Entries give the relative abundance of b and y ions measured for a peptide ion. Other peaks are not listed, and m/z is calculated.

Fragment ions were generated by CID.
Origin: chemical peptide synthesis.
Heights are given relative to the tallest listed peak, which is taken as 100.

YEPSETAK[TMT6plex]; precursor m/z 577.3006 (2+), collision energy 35
293.113 4 b2
376.276 8 y1
431.248 100 y6++
447.313 7 y2
548.361 5 y3
606.241 3 b5
677.403 3 y4
707.288 4 b6
764.435 2 y5
778.325 3 b7
861.488 12 y6

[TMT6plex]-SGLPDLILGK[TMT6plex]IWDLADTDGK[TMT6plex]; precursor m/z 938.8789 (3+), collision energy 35
317.202 5 b1
374.224 15 b2
376.276 17 y1
433.297 75 y2
474.764 2 y7++
487.308 35 b3
548.324 7 y3
584.361 2 b4
649.372 54 y4
681.859 3 y10++
699.387 67 b5
726.963 56 b10++
764.399 17 y5
783.505 51 b11++
812.472 15 b6
835.436 18 y6
860.488 7 y11++
876.545 28 b12++
888.998 21 y12++
925.556 18 b7
945.540 5 y13++
948.520 43 y7
990.600 18 b14++
1002.083 12 y14++
1026.119 22 b15++
1038.640 15 b8
1058.625 60 y15++
1063.547 12 y8
1083.632 100 b16++
1095.661 5 b9
1116.138 3 y16++
1134.156 6 b17++
1164.664 57 y17++
1191.670 58 b18++
1220.180 6 b19++
1221.206 11 y18++
1249.626 39 y9
1362.710 9 y10
1452.919 1 b10
1566.003 3 b11
1719.968 6 y11
1776.990 2 y12

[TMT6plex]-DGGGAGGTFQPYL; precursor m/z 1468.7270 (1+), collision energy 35
459.240 1 b3
516.262 3 b4
587.299 6 b5
644.320 5 b6
701.342 6 b7
802.389 11 b8
949.458 19 b9
1077.516 100 b10
1124.537 2 y12
1174.569 2 b11
1337.632 20 b12

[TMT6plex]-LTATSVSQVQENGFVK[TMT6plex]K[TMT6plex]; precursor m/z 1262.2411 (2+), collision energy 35
376.276 11 y1
444.302 15 b2
515.339 21 b3
616.387 20 b4
703.419 37 b5
704.422 8 y8++
733.534 61 y2
753.956 3 y9++
802.487 42 b6
817.985 4 y10++
832.602 30 y3
861.501 21 y11++
889.519 32 b7
911.035 6 y12++
954.551 8 y13++
979.670 23 y4
1005.075 13 y14++
1017.578 65 b8
1036.692 63 y5
1040.594 10 y15++
1074.607 39 b16++
1091.118 45 y16++
1116.646 71 b9
1150.735 79 y6
1244.705 100 b10
1279.777 41 y7
1373.747 50 b11
1407.836 75 y8
1487.790 22 b12
1506.904 58 y9
1544.812 10 b13
1634.963 24 y10
1691.880 23 b14
1721.995 91 y11
1790.949 29 b15
1821.063 16 y12
1908.095 26 y13

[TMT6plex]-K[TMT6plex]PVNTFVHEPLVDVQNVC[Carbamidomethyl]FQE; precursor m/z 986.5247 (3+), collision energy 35
423.187 2 y3
573.358 4 b6++
583.218 8 y4
587.428 4 b1
622.892 6 b7++
682.286 2 y5
691.421 10 b8++
755.943 27 b9++
783.549 4 b3
796.329 2 y6
804.469 3 b10++
861.011 15 b11++
897.592 1 b4
906.933 3 y15++
910.545 33 b12++
924.388 5 y7
968.059 21 b13++
1017.593 28 b14++
1023.456 2 y8
1081.622 35 b15++
1138.483 37 y9
1145.708 2 b6
1188.178 100 b17++
1237.552 1 y10
1244.777 5 b7
1268.193 18 b18++
1341.728 26 b19++
1381.836 2 b8
1447.689 3 y12
1510.878 5 b9

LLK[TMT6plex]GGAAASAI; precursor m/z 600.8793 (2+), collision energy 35
203.139 1 y2
290.171 2 y3
361.208 3 y4
385.260 2 b6++
420.779 5 b7++
432.245 3 y5
456.297 20 b8++
487.795 3 y9++
499.813 37 b9++
503.282 4 y6
535.332 100 b10++
544.337 11 y10++
560.304 2 y7
584.433 15 b3
617.325 3 y8
641.455 2 b4
698.476 2 b5
769.513 9 b6
840.550 12 b7
911.588 14 b8
974.583 2 y9
998.620 2 b9

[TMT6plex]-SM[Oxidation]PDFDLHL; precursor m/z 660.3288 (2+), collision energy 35
269.161 29 y2
317.202 7 b1
382.245 39 y3
464.238 8 b2
497.272 4 y4
561.290 3 b3
594.781 96 b8++
644.340 24 y5
676.317 25 b4
759.367 2 y6
823.386 4 b5
856.420 4 y7
938.413 87 b6
1051.497 100 b7

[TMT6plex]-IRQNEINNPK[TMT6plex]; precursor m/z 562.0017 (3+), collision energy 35
237.168 5 y2++
294.189 1 y3++
314.211 2 b3++
343.254 1 b1
371.232 11 b4++
376.276 33 y1
407.753 2 y5++
435.753 83 b5++
472.274 7 y6++
473.328 100 y2
492.295 39 b6++
499.355 4 b2
529.296 22 y7++
549.317 77 b7++
587.371 17 y3
593.325 3 y8++
606.338 95 b8++
627.414 7 b3
654.865 7 b9++
671.375 6 y9++
701.414 30 y4
741.457 3 b4
814.498 11 y5
870.500 6 b5
943.541 2 y6
983.584 6 b6
1097.626 4 b7
1211.669 5 b8